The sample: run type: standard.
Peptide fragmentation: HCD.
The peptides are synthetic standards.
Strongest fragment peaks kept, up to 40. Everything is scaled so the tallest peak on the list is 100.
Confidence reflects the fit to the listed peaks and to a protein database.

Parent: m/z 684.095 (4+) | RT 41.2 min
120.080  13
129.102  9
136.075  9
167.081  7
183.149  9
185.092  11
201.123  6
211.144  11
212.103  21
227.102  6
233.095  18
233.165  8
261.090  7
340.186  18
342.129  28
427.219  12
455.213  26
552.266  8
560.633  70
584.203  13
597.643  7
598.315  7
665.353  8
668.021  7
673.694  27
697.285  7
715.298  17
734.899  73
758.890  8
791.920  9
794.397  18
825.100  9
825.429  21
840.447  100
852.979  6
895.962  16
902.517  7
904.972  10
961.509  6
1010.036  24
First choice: EMPEDIPLEPNPSDHPKASTIFLR
Confidence: 90%
Not ruled out: nothing close
Modifications: none
Elemental formula: C121H189N31O39S
Calculated mass: 2732.3480 Da
Cleavages seen: 7 of 23
Order taken from the database: E1-M2, P3-I6, P12-R24
Ion assignments: [(120.080, "imm. F"), (167.081, "internal PS-H2O"), (183.149, "internal IP-CO"), (185.092, "internal PS"), (211.144, "internal IP"), (212.103, "internal PN"), (227.102, "internal PE"), (233.095, "a2"), (261.090, "b2"), (340.186, "internal PLE"), (342.129, "internal PED"), (455.213, "internal PEDI"), (552.266, "internal PEDIP"), (560.633, "y15+++"), (584.203, "b5-H2O"), (665.353, "internal PEDIPL"), (673.694, "y18+++"), (697.285, "b6-H2O"), (715.298, "b6"), (734.899, "y13++"), (791.920, "y14++"), (825.100, "y22+++"), (825.429, "y22+++ 13C"), (840.447, "y15++"), (895.962, "y16-H2O++"), (904.972, "y16++"), (961.509, "y17++"), (1010.036, "y18++")]